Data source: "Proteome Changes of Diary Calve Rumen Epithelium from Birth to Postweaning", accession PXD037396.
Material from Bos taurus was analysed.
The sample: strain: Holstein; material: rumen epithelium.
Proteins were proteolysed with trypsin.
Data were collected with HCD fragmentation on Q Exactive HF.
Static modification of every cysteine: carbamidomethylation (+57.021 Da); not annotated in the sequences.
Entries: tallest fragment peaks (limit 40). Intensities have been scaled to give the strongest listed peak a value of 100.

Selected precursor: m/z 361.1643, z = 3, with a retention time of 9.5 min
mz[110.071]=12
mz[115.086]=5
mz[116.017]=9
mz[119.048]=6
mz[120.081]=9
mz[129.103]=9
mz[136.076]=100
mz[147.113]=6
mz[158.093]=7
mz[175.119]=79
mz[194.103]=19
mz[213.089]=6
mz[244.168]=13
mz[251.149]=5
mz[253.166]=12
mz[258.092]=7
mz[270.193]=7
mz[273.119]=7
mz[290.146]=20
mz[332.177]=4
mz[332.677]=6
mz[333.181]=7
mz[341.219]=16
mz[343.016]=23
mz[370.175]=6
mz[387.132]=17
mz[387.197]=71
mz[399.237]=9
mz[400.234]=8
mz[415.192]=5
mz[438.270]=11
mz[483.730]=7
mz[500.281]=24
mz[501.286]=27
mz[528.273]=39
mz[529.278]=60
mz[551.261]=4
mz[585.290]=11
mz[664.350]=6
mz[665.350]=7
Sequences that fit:
1. CPEPCPPPK (very likely)
Chemical formula: C46H72N12O14S2
Intensity explained: 11%
Bonds covered: 6 of 8
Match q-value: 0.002
Neutral mass: 1080.471 Da
Matched peaks:
| m/z | ion |
|---|---|
| 387.132 | b3 |
| 341.219 | y3 |
| 244.168 | y2 |
| 438.270 | y4 |
| 129.103 | y1-H2O |
| 258.092 | b2 |
| 147.113 | y1 |